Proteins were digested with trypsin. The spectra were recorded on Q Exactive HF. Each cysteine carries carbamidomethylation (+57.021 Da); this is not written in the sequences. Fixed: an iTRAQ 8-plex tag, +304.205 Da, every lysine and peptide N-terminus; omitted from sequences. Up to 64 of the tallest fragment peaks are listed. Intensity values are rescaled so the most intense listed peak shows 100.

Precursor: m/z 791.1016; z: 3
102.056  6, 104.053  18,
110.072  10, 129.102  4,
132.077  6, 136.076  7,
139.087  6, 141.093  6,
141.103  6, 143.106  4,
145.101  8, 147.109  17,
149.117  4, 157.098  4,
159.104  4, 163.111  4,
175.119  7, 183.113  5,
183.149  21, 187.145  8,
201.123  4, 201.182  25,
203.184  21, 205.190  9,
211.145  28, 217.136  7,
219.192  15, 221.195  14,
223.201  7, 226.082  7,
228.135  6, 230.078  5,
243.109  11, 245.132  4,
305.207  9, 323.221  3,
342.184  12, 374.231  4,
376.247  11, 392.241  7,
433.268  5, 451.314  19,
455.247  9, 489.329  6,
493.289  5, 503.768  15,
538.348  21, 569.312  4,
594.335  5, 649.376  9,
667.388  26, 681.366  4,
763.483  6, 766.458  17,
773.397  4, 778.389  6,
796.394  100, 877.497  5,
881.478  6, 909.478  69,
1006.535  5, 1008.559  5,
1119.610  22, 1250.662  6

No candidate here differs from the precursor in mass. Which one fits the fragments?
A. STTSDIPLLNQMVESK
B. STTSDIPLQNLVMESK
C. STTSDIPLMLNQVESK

STTSDIPLMLNQVESK, option C. In terms of matched b and y ions, the counts are 12 for A, 11 for B and 14 for C.

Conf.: 0.99
Peak labels:
796.394  b5
909.478  b6
211.145  internal IP
667.388  y3
1119.610  b8
538.348  y2
183.149  internal IP-CO
451.314  y1
104.053  imm(M)
766.458  y4
342.184  internal PLM
243.109  internal NQ
649.376  y3-H2O
392.241  b1
217.136  internal LM-CO
881.478  a6
228.135  internal LN
778.389  b5-H2O
1250.662  b9
102.056  imm(E)
493.289  b2
1006.535  b7
1008.559  y6
877.497  y5-NH3
594.335  b3
245.132  internal LM
681.366  b4
569.312  internal PLMLN